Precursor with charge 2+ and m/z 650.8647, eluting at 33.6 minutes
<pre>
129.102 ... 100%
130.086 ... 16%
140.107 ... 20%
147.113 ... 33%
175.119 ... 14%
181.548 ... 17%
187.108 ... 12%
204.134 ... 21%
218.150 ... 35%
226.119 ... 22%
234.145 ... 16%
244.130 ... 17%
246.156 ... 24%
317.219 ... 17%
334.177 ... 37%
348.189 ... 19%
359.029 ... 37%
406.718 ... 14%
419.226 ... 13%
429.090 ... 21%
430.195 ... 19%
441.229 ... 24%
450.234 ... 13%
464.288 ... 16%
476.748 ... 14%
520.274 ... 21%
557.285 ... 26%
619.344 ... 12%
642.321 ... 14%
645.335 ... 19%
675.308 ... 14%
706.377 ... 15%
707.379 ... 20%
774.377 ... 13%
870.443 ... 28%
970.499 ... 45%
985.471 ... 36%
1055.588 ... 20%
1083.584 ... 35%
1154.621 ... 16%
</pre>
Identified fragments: 147.113 = y1 +K, 218.150 = y2 +A, 406.718 = b7++, 450.234 = b8++ +S, 970.499 = b9 +A, 1083.584 = b10 +I, 1154.621 = b11 +A, 129.102 = y1-H2O, 130.086 = y1-NH3, 441.229 = b8-H2O++, 476.748 = b9-H2O++, 1055.588 = a10
Peptide: RAAEEAK(prop)SAIAK - 0.40

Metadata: The study covers Escherichia coli and Homo sapiens. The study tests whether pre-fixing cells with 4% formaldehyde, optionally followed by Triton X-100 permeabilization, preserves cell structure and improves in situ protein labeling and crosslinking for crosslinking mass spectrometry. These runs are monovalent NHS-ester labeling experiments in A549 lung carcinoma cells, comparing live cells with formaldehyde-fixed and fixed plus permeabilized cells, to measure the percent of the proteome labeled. The sample: strain: A549; material: cells; treatment: no fixation; dose: 1 mM labeling reagent; time: 30 min labeling; medium: Ham's F-12K with 10% FBS. Protease: trypsin. Mass spectrometer: Orbitrap Eclipse. Fragmentation method: HCD.